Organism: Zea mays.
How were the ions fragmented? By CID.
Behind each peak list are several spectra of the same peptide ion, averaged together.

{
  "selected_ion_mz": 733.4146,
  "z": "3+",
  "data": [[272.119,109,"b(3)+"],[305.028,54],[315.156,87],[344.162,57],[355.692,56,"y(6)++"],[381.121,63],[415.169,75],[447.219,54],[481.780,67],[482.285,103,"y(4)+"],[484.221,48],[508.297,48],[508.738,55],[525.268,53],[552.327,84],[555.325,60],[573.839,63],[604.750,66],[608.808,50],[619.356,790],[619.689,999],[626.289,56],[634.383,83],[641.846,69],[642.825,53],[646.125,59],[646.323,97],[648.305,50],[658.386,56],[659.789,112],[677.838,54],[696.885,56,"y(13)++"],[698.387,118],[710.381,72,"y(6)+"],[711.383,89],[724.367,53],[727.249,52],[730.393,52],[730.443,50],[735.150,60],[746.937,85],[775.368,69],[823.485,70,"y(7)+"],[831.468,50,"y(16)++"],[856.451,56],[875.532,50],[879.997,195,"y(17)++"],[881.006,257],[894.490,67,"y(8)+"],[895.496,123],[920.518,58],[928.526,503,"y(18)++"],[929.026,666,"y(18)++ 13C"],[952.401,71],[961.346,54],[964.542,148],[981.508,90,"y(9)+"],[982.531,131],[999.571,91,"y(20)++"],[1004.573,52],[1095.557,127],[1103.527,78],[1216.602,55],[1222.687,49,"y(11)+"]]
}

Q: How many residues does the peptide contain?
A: 22 residues long.

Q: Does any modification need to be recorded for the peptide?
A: No modifications to list.

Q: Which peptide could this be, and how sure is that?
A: EAAAPPAVVGLQLSALIDHVAR
Confidence: 0.99

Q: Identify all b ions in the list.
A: b3.

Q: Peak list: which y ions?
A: y4, y6, y7, y8, y9, y11, y13, y16, y17, y18 and y20.

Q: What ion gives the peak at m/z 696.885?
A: m/z 696.885 is due to y(13)++, that is, the last 13 residues (GLQLSALIDHVAR), charge 2+.